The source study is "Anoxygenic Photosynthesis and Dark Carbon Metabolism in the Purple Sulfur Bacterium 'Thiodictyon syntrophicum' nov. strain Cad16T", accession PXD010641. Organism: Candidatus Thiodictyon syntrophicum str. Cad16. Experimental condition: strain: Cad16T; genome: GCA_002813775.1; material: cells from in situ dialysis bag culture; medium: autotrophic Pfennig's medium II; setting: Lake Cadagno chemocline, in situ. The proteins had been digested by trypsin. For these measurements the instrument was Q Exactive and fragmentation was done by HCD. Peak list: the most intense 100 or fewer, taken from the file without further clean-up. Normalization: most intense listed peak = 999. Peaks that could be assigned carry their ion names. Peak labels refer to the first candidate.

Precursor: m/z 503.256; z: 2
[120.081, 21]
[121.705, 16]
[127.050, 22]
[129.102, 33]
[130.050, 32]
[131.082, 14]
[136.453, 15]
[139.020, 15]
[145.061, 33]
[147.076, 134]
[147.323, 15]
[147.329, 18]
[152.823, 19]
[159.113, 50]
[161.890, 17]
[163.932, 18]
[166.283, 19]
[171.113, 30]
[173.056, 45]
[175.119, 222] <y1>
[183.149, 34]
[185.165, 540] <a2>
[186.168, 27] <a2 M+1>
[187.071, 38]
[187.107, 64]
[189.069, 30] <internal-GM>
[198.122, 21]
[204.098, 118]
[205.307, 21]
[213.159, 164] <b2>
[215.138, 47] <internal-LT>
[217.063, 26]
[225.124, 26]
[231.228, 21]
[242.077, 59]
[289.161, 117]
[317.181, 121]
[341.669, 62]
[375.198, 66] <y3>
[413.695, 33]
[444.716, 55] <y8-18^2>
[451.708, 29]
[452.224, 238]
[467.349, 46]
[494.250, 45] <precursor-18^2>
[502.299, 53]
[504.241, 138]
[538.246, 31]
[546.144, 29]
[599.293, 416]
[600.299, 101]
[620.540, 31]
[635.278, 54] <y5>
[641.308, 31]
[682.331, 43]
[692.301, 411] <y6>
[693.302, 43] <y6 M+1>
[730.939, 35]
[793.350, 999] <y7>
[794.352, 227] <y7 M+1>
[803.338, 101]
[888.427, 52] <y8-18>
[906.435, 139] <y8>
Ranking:
1. VLTGMEAER [almost certain, 99%]
Modifications: none
Chemical formula: C41H72N12O15S
Cleavages seen: 6 of 8
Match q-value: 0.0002
From protein: CrtU (crtU, G3G009)
Position in protein: 281-289
Organism: Candidatus Thiodictyon
Stretches of unproven order: M5-E6, A7-E8